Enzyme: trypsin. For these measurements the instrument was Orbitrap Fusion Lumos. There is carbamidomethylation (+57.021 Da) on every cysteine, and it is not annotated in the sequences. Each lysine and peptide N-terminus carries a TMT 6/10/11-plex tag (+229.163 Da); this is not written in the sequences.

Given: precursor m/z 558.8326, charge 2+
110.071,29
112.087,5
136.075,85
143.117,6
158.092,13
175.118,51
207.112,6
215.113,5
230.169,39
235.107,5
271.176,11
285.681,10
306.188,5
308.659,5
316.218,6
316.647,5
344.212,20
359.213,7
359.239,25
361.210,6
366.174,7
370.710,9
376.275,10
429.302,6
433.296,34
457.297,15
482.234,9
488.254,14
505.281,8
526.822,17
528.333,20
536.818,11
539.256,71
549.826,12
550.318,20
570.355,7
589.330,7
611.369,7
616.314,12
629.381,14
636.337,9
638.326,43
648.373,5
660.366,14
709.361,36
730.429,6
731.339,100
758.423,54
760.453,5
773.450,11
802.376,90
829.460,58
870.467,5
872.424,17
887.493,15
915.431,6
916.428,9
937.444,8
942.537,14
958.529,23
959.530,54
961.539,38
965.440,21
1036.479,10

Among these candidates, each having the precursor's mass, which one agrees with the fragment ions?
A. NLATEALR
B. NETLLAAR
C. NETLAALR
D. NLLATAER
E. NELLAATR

NLATEALR, option A.

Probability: 99%
What each peak is:
m/z 829.46: b6
m/z 758.42: b5
m/z 175.12: y1
m/z 230.17: whole tag
m/z 359.24: y3
m/z 528.33: b3
m/z 344.21: b1
m/z 550.32: prec-NH3^2
m/z 457.30: b2
m/z 629.38: b4
m/z 660.37: y6
m/z 942.54: b7
m/z 158.09: y1-NH3
m/z 549.83: prec-H2O^2
m/z 773.45: y7
m/z 271.18: y2-NH3
m/z 611.37: b4-H2O
m/z 589.33: y5
m/z 429.30: a2
m/z 730.43: a5
m/z 316.22: a1
m/z 112.09: imm(R-NH3)